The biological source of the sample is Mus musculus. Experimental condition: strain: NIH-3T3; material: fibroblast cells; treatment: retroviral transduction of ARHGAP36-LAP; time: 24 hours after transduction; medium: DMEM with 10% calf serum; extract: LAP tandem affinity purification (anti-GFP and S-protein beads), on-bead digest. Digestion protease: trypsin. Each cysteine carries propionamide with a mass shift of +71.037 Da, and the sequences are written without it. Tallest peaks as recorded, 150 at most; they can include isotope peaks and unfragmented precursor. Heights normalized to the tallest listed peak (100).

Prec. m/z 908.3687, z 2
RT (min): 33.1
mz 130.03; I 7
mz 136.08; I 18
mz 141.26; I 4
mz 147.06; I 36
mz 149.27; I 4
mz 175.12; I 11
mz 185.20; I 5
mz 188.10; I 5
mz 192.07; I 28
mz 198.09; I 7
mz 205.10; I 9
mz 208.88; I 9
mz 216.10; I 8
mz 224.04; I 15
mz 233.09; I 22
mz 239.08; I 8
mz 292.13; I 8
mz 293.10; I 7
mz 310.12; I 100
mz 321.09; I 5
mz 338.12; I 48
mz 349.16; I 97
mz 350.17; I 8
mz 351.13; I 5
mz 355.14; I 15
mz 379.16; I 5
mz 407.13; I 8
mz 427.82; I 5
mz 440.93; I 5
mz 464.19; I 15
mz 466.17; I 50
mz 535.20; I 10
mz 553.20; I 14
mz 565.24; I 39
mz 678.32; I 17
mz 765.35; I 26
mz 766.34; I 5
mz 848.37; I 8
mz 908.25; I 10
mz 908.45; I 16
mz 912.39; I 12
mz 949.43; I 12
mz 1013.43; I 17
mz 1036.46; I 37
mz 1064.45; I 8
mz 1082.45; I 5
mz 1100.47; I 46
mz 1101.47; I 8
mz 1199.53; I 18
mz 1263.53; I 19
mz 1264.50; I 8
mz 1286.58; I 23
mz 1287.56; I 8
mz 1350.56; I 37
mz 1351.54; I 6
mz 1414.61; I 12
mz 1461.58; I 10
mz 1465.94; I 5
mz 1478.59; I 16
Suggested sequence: CYQSYSTM[Oxidation]SITDCR
Assignment confidence: 99%
Mass error: -2.5 ppm
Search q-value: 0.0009
From protein: Ribonuclease pancreatic (RNASE1, P61823)
Location: 98-111
Observed mass: 1814.723 Da
Peptide ends: one end was not made by the enzyme
Order taken from the database: C1-Y2
Peak labels:
imm Y 136.08
a1+ 147.06
y1+ 175.12
internal QS-CO 188.10
internal QS-H2O 198.09
internal QS 216.10
internal YQ 292.13
a2+ 310.12
b2+ 338.12
y2+ 349.16
y2+ isotope 350.17
internal YQS 379.16
y3+ 464.19
b3+ 466.17
b4-H2O+ 535.20
b4+ 553.20
y4+ 565.24
y5+ 678.32
y6+ 765.35
y7+ 912.39
y8+ 1013.43
y9-H2O+ 1082.45
y9+ 1100.47
y9+ isotope 1101.47
y10-CH4SO+ 1199.53
y10+ 1263.53
y11+ 1350.56